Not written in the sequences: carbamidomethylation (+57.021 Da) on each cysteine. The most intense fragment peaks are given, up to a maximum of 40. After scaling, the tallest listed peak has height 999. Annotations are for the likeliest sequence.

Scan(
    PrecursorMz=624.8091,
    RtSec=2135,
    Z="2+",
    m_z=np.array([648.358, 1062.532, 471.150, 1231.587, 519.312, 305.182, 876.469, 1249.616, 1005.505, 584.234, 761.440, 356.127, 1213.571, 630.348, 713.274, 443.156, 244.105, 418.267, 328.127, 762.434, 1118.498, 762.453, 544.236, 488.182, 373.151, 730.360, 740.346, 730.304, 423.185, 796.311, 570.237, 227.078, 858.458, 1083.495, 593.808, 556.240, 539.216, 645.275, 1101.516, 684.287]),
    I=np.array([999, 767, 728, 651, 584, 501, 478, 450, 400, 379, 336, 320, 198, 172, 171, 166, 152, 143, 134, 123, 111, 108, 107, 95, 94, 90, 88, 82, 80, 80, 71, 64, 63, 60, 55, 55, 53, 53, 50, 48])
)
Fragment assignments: [(305.182, "y3 +TGK"), (418.267, "y4 +I"), (519.312, "y5 +T"), (648.358, "y6 +E"), (761.440, "y7 +L"), (876.469, "y8 +D"), (1005.505, "y9 +E"), (1062.532, "y10 +G"), (244.105, "b2 +WG"), (373.151, "b3 +E"), (488.182, "b4 +D"), (730.304, "b6 +LE"), (630.348, "y6-H2O"), (858.458, "y8-H2O")]
Top candidate: WGEDLETITGK
Assignment confidence: almost certain, 99%
PTMs: none
Chemical formula: C55H85N13O20
Precursor mass error: +0.2 ppm
Share of listed intensity explained: 52%
Bond coverage: 8 of 10
Protein's organism: Caulobacter vibrioides
Observed mass: 1247.604 Da
Order taken from the database: T9-K11

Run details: The material is from Caulobacter vibrioides NA1000. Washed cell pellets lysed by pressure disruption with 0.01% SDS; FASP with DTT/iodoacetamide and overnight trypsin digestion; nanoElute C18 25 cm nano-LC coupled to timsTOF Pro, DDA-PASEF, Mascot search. Experimental condition: strain: NA1000; material: whole cells. Proteins were digested with trypsin. Spectrometer: timsTOF Pro.